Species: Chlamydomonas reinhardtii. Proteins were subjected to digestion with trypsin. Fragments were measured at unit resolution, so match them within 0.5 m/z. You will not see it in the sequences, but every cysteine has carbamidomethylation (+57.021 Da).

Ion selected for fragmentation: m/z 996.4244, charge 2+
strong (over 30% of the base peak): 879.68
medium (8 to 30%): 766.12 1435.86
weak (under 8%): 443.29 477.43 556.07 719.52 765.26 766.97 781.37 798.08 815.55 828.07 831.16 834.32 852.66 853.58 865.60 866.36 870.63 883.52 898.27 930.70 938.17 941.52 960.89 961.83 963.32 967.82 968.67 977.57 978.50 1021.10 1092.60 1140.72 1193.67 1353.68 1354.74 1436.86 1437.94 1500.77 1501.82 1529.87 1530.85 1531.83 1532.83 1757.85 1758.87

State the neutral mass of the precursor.
It is 1990.834 Da, since (m/z − 1.00728) × 2 gives that value.

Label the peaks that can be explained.
719.52 = y6, 977.57 = y8, 1193.67 = y10, 1353.68 = y11, 1500.77 = y12, 879.68 = y14 2+, 960.89 = y15 2+, 870.63 = y14-H2O 2+, 781.37 = b6-H2O, 978.50 = y8 isotope, 1354.74 = y11 isotope, 1501.82 = y12 isotope

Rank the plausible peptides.
AYPCFCTDEELEAMKK, probability 0.99

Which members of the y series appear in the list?
y6, y8, y10, y11, y12, y14 and y15.